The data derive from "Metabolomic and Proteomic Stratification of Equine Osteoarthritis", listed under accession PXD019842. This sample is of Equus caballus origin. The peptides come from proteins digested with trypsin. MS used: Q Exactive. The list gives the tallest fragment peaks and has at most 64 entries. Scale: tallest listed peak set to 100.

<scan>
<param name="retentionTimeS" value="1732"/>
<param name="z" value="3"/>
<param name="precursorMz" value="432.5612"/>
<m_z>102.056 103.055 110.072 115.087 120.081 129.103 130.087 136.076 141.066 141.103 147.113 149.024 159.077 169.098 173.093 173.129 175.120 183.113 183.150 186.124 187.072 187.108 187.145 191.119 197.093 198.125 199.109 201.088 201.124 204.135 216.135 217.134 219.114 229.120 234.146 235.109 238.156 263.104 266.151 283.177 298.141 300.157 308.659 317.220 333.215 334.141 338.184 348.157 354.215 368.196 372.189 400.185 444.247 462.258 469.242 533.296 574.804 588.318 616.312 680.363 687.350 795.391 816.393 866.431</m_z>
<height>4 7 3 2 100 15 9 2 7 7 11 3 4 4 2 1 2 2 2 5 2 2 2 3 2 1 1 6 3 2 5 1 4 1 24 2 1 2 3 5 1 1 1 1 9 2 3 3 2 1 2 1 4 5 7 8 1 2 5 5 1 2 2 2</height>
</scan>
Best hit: FPK(+57.02)ADFAEVSK
How sure: low
Runners-up: (+57.02)-FPKADFAEVSK [very low]
Same sequence; the site is what is uncertain.
Observed mass: 1294.662 Da
Peak labels (best match): 102.06 = Imm-E | 120.08 = Imm-F | 129.10 = y1-H2O | 130.09 = y1-NH3 | 147.11 = y1 | 159.08 = int AD-CO | 169.10 = int VS-H2O | 173.09 = int AE-CO | 187.07 = int AD | 187.11 = int VS | 191.12 = int FA-CO | 201.09 = int AE | 201.12 = int EV-CO | 216.14 = y2-H2O | 217.13 = a2 | 219.11 = int FA | 229.12 = int EV | 234.15 = y2 | 235.11 = int DF-CO | 263.10 = int DF | 283.18 = int PK(+57.02) | 300.16 = int AEV | 308.66 = b5^2+ | 333.22 = y3 | 334.14 = int ADF | 348.16 = int FAE | 354.22 = int PK(+57.02)A | 372.19 = int K(+57.02)AD | 444.25 = y4-H2O | 462.26 = y4 | 469.24 = int PK(+57.02)AD | 533.30 = y5 | 574.80 = y10^2+ | 588.32 = a5 | 616.31 = b5 | 680.36 = y6 | 687.35 = int PK(+57.02)ADFA | 795.39 = y7 | 866.43 = y8